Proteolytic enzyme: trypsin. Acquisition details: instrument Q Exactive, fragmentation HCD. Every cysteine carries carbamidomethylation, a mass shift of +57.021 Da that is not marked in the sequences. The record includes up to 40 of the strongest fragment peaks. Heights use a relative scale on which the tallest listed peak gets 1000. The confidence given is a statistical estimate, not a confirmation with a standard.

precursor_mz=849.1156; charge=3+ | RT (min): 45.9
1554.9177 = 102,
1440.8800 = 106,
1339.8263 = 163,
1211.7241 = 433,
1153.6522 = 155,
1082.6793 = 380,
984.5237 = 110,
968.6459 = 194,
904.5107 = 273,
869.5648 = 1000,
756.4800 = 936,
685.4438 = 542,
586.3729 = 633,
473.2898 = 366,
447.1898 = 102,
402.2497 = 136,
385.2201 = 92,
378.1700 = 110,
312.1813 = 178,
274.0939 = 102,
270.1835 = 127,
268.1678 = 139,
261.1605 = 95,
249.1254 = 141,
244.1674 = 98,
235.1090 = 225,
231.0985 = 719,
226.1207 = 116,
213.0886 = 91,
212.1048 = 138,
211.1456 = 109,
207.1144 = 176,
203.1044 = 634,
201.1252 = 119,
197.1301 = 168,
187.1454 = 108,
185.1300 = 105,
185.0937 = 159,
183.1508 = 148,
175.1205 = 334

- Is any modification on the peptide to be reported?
  No modification to report.

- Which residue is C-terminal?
  Arginine, written R.

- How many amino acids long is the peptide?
  Residue count: 22.

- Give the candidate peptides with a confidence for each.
  TEFSFTDYNTKENVLAVLANIR, confident, 99%

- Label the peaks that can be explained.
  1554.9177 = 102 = y14,
1440.8800 = 106 = y13,
1339.8263 = 163 = y12,
1211.7241 = 433 = y11,
1153.6522 = 155 = n/a,
1082.6793 = 380 = y10,
984.5237 = 110 = n/a,
968.6459 = 194 = n/a,
904.5107 = 273 = n/a,
869.5648 = 1000 = y8,
756.4800 = 936 = y7,
685.4438 = 542 = y6,
586.3729 = 633 = y5,
473.2898 = 366 = y4,
447.1898 = 102 = b4-H2O,
402.2497 = 136 = y3,
385.2201 = 92 = y3-NH3,
378.1700 = 110 = b3,
312.1813 = 178 = n/a,
274.0939 = 102 = n/a,
270.1835 = 127 = n/a,
268.1678 = 139 = n/a,
261.1605 = 95 = n/a,
249.1254 = 141 = int FT,
244.1674 = 98 = n/a,
235.1090 = 225 = int FS,
231.0985 = 719 = b2,
226.1207 = 116 = n/a,
213.0886 = 91 = b2-H2O,
212.1048 = 138 = n/a,
211.1456 = 109 = n/a,
207.1144 = 176 = int FS-CO,
203.1044 = 634 = a2,
201.1252 = 119 = n/a,
197.1301 = 168 = n/a,
187.1454 = 108 = n/a,
185.1300 = 105 = int LA,
185.0937 = 159 = n/a,
183.1508 = 148 = n/a,
175.1205 = 334 = y1

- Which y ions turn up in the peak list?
  y1, y3, y4, y5, y6, y7, y8, y10, y11, y12, y13 and y14.

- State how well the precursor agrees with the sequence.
  Against the calculated m/z of 849.1026, the error is +15.3 ppm.